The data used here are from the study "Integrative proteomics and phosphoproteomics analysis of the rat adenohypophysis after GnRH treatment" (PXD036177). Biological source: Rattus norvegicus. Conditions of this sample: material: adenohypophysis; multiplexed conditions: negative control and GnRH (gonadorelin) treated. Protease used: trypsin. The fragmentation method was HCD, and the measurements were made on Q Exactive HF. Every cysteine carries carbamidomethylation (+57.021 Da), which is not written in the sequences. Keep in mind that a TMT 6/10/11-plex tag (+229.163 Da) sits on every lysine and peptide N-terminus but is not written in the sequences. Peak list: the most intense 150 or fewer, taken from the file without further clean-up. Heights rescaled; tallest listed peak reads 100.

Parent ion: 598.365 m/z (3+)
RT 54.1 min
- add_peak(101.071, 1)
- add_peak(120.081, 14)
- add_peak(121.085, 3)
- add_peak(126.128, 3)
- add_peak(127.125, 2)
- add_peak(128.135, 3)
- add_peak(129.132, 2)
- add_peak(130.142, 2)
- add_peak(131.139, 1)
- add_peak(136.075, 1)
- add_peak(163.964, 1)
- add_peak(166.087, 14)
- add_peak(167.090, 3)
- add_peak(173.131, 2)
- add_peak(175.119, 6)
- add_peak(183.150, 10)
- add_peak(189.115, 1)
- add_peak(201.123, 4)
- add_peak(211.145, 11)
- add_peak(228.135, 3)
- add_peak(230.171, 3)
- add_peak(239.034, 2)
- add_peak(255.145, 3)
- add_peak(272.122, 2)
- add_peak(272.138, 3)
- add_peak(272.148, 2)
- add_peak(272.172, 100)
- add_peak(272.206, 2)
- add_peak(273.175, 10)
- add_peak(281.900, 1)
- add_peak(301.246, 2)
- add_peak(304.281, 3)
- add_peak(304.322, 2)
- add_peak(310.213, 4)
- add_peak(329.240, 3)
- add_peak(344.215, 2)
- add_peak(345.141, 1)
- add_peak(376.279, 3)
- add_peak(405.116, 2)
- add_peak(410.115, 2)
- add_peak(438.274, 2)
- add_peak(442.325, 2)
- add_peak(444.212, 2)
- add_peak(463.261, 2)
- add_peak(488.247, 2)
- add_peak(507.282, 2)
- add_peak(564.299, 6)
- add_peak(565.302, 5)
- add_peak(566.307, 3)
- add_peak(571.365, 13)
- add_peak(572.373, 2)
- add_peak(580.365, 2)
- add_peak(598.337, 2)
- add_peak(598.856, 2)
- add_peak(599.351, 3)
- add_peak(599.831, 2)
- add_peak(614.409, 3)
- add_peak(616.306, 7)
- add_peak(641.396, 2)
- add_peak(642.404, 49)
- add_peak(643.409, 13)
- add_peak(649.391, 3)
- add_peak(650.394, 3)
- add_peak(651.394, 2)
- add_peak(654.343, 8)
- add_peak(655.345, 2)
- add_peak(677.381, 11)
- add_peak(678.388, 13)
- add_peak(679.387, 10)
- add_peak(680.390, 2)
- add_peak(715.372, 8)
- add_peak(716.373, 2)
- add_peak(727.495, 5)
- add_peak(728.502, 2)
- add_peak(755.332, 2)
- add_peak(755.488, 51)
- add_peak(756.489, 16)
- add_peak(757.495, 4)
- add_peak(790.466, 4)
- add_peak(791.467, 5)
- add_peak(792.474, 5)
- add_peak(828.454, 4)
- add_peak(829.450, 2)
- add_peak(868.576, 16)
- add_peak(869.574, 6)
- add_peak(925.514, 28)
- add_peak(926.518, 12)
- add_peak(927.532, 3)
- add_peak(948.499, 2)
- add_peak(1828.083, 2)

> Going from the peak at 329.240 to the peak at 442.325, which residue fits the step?
The distance between the peaks is 113.085, which fits the residue mass of leucine or isoleucine (L/I), 113.084.

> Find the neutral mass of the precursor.
The value is 1792.073 Da, the product of (m/z − 1.00728) and 3.

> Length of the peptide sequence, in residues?
Residues: 14.

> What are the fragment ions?
175.119,y1 +R
272.172,y2 +P
488.247,y4 +TD
616.306,y5 +Q
715.372,y6 +V
828.454,y7 +L
925.514,y8 +P
463.261,y8^2
329.240,b1 +V
442.325,b2 +L
571.365,b3 +E
642.404,b4 +A
755.488,b5 +I
868.576,b6 +L
255.145,y2-17
301.246,a1
614.409,a4
727.495,a5
183.150,int(LP-28)
211.145,int(LP)
228.135,int(VQ)
310.213,int(PLV)
345.141,int(QTD)
438.274,int(PLVQ)
444.212,int(VQTD)
654.343,int(PLVQTD)
101.071,immonium Q
230.171,cleaved tag
126.128,reporter
127.125,reporter
128.135,reporter
129.132,reporter
130.142,reporter
131.139,reporter
273.175,y2+i
572.373,b3+i
643.409,b4+i
655.345,int(PLVQTD)+i
716.373,y6+i
728.502,a5+i
756.489,b5+i
757.495,b5+2i
869.574,b6+i
926.518,y8+i

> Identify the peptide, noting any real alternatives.
VLEAILPLVQTDPR
Estimated confidence: 99%

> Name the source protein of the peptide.
CRK SH3-binding GNRP (Rapgef1, F1M8L9), residues 148 to 161; number of other genes with the same peptide: 1.

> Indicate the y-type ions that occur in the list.
y1, y2, y4, y5, y6, y7 and y8.

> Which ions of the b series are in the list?
b1, b2, b3, b4, b5 and b6.

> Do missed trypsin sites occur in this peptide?
The peptide contains none.